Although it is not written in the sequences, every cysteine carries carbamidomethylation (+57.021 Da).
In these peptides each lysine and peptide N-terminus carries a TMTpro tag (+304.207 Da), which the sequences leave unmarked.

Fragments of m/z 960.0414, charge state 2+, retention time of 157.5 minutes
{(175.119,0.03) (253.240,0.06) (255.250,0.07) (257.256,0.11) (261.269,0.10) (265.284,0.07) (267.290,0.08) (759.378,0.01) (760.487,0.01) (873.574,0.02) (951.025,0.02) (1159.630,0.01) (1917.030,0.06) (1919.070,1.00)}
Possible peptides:
1. TLLQIGVMPMLNER (prob. 0.90)
Chemical formula: C78[13C]7H148N20[15N]2O23S2 | Theoretical neutral mass: 1918.0705 Da | Bond coverage: 4 of 13 | Protein match: Phospholipid transfer protein (Pltp, G3H8V4) | Protein's organism: Cricetulus griseus | Observed mass: 1918.068 Da
Assigned peaks:
| m/z | ion |
|---|---|
| 175.12 | y1+ |
| 759.38 | y6+ |
| 760.49 | b4+ |
| 873.57 | b5+ |
| 951.03 | parent-H2O++ |
| 1919.07 | parent+ |

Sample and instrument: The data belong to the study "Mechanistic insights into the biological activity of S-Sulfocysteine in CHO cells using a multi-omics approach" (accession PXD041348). Material from Cricetulus griseus was analysed. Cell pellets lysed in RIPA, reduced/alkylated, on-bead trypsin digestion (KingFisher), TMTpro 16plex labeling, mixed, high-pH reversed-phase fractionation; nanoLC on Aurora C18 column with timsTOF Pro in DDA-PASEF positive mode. Sample details: run type: fraction series; strain: CHO-K1 GS; material: cells; extract: tryptic peptides, high pH reversed-phase fraction; fraction: fraction 4. Proteins were cut into peptides with trypsin. Run on timsTOF Pro.